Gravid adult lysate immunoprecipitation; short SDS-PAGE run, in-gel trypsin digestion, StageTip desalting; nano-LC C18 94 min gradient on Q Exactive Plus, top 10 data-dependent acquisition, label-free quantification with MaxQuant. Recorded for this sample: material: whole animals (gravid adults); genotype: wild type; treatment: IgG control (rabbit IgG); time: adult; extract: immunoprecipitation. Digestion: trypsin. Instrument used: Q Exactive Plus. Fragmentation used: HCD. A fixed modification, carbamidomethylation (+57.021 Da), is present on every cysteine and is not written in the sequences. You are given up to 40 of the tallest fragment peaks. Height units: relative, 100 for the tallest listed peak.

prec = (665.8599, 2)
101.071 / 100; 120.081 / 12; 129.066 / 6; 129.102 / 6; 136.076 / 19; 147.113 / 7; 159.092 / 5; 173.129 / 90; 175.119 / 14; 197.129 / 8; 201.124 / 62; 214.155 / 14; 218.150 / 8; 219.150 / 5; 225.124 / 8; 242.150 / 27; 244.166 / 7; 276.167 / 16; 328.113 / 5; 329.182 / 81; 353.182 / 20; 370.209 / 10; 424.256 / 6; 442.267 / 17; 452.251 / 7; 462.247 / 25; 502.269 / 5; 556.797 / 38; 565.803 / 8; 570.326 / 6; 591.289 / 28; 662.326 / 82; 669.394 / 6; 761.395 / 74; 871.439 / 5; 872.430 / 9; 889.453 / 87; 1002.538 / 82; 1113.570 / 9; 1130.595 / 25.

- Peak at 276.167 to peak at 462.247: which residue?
  gap=186.080; residue=tryptophan (W); residue mass=186.079

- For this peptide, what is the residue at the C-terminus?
  Arginine [R].

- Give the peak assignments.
  175.119 -> y1; 276.167 -> y2; 462.247 -> y3; 591.289 -> y4; 662.326 -> y5; 761.395 -> y6; 889.453 -> y7; 1002.538 -> y8; 1130.595 -> y9; 565.803 -> y9++; 201.124 -> b2; 329.182 -> b3; 442.267 -> b4; 570.326 -> b5; 669.394 -> b6; 871.439 -> y7-H2O; 872.430 -> y7-NH3; 1113.570 -> y9-NH3; 556.797 -> y9-H2O++; 424.256 -> b4-H2O; 173.129 -> a2; 214.155 -> int LQ-CO; 242.150 -> int LQ; 370.209 -> int QLQ; 101.071 -> Imm-Q; 159.092 -> Imm-W

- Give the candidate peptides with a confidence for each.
  SLQLQVAEWTR (confidence 99%)

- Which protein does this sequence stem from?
  Acyl carrier protein (WBGene00091851, A0A2A6BXU7, Pristionchus pacificus), residues 3082 to 3092.

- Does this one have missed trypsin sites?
  Missed sites: 0.